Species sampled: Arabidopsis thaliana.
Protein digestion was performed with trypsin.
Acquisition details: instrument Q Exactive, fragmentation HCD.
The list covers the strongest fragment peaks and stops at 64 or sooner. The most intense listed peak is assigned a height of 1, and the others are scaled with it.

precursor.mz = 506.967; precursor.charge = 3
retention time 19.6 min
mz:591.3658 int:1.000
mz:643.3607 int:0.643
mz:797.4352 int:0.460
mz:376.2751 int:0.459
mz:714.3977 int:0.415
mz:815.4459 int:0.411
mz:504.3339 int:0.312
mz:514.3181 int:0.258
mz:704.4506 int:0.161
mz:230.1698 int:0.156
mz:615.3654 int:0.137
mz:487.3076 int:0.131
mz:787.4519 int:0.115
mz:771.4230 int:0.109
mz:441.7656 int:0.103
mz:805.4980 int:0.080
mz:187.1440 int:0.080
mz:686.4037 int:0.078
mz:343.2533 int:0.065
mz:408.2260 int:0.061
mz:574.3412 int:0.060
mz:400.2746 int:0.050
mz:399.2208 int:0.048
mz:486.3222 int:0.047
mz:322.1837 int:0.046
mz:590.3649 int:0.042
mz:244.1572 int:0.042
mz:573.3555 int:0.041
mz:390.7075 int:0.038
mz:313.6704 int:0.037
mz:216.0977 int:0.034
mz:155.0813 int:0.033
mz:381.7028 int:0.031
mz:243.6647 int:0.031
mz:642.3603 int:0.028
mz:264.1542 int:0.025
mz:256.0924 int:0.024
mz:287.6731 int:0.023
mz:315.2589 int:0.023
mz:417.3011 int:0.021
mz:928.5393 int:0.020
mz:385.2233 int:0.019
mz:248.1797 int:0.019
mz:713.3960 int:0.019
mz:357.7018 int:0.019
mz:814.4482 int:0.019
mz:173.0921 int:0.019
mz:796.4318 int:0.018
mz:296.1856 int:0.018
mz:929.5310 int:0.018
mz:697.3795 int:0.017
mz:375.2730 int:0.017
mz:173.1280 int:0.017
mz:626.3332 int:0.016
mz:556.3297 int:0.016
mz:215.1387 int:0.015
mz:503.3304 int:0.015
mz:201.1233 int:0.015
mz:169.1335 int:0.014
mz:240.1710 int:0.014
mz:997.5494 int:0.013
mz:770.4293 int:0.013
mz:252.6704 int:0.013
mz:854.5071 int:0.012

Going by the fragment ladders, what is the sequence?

Precursor m/z 506.967, charge 3+, neutral mass 1517.879 Da.

With water plus a proton (19.018) as the starting point, the y ladder from the C-terminus reads:
y1 376.2751: +357.2573 = K(+229.16)
y2 504.3339: +128.0588 = Q
y3 591.3658: +87.0319 = S
y4 704.4506: +113.0848 = L/I
y5 805.4980: +101.0474 = T
Delta mass, final y ion to intact peptide (MH+): 713.39 = a stretch of undetermined residues

b series, reading in from the N-terminus, initial value a proton (1.007):
b1 343.2533: +342.2460 = L/I with the terminal +229.16
b2 400.2746: +57.0213 = G
b3 514.3181: +114.0435 = N
b4 643.3607: +129.0426 = E
b5 714.3977: +71.0370 = A
b6 815.4459: +101.0482 = T

The spectrum is assigned to (tmt)-LGNEATISQK(tmt), calculated mass 1517.882 Da. Note that the steps do not separate L from I.

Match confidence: 99%
Explained peaks:
- 376.2751: y1+
- 504.3339: y2+
- 252.6704: y2++
- 591.3658: y3+
- 296.1856: y3++
- 704.4506: y4+
- 805.4980: y5+
- 343.2533: b1+
- 400.2746: b2+
- 514.3181: b3+
- 643.3607: b4+
- 714.3977: b5+
- 815.4459: b6+
- 487.3076: y2-NH3+
- 244.1572: y2-NH3++
- 573.3555: y3-H2O+
- 574.3412: y3-NH3+
- 287.6731: y3-NH3++
- 626.3332: b4-NH3+
- 797.4352: b6-H2O+
- 997.5494: b8-H2O+
- 315.2589: a1+
- 486.3222: a3+
- 615.3654: a4+
- 686.4037: a5+
- 787.4519: a6+
- 155.0813: internal AT-H2O
- 173.0921: internal AT
- 173.1280: internal IS-CO
- 187.1440: internal TI-CO
- 201.1233: internal IS
- 215.1387: internal TI
- 216.0977: internal SQ
- 230.1698: whole tag